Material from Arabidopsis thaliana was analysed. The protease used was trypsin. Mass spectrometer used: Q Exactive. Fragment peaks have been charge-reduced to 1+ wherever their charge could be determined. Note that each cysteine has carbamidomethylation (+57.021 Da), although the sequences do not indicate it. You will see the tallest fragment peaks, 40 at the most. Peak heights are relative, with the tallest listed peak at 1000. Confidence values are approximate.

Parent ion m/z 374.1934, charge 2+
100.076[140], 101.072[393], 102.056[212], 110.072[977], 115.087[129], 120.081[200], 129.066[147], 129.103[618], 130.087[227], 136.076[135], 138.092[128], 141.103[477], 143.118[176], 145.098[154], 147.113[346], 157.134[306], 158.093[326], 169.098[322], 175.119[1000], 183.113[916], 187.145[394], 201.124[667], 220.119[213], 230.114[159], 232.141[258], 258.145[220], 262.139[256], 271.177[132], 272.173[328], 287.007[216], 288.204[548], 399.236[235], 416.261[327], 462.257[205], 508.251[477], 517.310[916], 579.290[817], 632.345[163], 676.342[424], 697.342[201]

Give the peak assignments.
175.119 -> y1, 508.251 -> y4, 579.290 -> y5, 676.342 -> y6, 169.098 -> b2, 158.093 -> y1-NH3, 141.103 -> a2, 102.056 -> imm E, 120.081 -> imm F

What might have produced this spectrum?
APAFGER 98%

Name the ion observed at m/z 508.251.
The m/z 508.251 peak is y4, meaning the last 4 residues (FGER), charge 1+.